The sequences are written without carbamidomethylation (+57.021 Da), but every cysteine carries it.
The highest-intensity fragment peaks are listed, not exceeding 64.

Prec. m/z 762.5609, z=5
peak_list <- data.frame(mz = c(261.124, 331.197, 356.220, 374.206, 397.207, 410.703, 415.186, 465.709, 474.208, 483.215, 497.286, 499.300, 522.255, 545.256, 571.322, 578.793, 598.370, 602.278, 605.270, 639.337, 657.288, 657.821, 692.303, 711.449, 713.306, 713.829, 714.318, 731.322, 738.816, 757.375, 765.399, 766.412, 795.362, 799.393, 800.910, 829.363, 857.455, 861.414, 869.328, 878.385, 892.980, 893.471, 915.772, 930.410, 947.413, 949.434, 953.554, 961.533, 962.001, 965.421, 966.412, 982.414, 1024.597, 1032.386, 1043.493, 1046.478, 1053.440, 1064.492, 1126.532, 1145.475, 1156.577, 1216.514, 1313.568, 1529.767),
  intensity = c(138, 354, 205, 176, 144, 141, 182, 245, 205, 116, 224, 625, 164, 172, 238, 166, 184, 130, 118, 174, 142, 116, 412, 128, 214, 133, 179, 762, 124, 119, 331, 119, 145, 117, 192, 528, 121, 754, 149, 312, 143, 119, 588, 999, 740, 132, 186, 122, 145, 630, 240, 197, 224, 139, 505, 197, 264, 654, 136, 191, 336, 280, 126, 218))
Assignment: KTDAEGEFSVYGEEDETHAIAPYLLITHSCNPSK
Assignment confidence: near certain
Precursor mass error: +2.8 ppm | Intensity explained: 65% | Cleavages seen: 19 of 33 | Source protein: Transthyretin-like protein 16 (ttr-16, P55955) | Residues: 60-93 | Taxon: Caenorhabditis elegans
Peak identities: internal-PY (261.124), y3 (331.197), internal-PYL (374.206), y7^2 (415.186), y8^2 (465.709), b9-H2O^2 (474.208), b9^2 (483.215), y9^2 (522.255), b5 (545.256), y10^2 (578.793), b6 (602.278), y5 (605.270), y6 (692.303), b7-H2O (713.306), b7 (731.322), y13^2 (765.399), y21^3 (799.393), y14^2 (800.910), y7 (829.363), y15^2 (857.455), y23^3 (861.414), b8 (878.385), y16^2 (892.980), y24^3 (915.772), y8 (930.410), b9-H2O (947.413), b9 (965.421), y9 (1043.493), b10-H2O (1046.478), b10 (1064.492), y10 (1156.577), y13 (1529.767)

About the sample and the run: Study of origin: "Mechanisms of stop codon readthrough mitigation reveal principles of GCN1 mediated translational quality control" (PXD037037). Organisms in this study: Caenorhabditis elegans and Homo sapiens. Digestion of the proteins employed trypsin. Acquisition details: instrument Q Exactive HF, fragmentation HCD.